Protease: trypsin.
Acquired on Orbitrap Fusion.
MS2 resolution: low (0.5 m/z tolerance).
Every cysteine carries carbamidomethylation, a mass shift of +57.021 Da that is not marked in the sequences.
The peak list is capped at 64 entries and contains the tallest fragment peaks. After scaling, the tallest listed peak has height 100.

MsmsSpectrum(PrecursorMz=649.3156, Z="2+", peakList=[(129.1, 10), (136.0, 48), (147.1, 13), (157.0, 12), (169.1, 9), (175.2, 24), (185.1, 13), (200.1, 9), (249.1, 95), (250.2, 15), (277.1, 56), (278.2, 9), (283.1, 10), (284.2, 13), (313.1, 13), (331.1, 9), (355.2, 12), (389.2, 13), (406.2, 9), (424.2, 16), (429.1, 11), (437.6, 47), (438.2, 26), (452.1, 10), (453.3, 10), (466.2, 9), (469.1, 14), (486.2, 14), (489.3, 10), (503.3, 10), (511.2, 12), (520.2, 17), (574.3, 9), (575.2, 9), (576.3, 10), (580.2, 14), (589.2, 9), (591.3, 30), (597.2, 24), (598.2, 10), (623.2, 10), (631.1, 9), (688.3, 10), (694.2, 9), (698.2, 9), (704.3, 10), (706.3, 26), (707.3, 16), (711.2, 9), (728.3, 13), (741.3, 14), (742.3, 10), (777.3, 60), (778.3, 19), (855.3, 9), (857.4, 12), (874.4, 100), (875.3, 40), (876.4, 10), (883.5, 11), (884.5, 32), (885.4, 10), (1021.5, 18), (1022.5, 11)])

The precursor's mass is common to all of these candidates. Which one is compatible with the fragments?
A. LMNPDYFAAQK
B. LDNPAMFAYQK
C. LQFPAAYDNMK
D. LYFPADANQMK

D fits best. Ion matches (b and y): 2 for A, 3 for B, 6 for C and 14 for D.

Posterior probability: 99%
Fragment matches: y1-H2O = 129.1 | immonium Y = 136.0 | y1 = 147.1 | a2 = 249.1 | b2 = 277.1 | y7(2+) or y3-NH3 = 389.2 | y3 or b3-H2O = 406.2 | b3 = 424.2 | y8(2+) = 437.6 | b4-H2O = 503.3 | y9(2+) = 511.2 | y4 = 520.2 | b5-H2O or y5-NH3 = 574.3 | y5 = 591.3 | y6-H2O = 688.3 | y6 = 706.3 | y7 = 777.3 | y8-NH3 = 857.4 | y8 = 874.4 | y8+i = 875.3 | y9 = 1021.5 | y9+i = 1022.5